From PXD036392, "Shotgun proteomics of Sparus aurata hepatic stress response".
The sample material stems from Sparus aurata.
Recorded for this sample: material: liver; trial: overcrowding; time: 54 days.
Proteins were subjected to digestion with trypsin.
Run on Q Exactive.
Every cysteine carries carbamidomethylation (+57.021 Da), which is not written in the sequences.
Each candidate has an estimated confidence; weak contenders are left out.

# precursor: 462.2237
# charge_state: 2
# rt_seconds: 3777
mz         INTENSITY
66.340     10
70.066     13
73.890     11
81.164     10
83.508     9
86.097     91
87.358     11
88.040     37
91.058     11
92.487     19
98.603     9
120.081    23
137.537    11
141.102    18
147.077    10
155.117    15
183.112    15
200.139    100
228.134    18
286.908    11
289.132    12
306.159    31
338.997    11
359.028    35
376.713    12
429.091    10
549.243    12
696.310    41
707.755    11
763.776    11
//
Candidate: NIFNEMR
Estimated confidence: 90%
Competing matches: n/a
Calculated monoisotopic mass: 922.4331 Da | Intensity explained: 51% | Backbone bonds with an ion: 3 of 6 | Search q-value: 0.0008 | Precursor neutral mass: 922.433 Da | Residues the ladder does not order: N1-I2, N4-E5, M6-R7
Annotated peaks:
L/I immonium: 86.097
F immonium: 120.081
a2: 200.139
b2: 228.134
y2-NH3: 289.132
y2: 306.159
y4: 549.243
y5: 696.310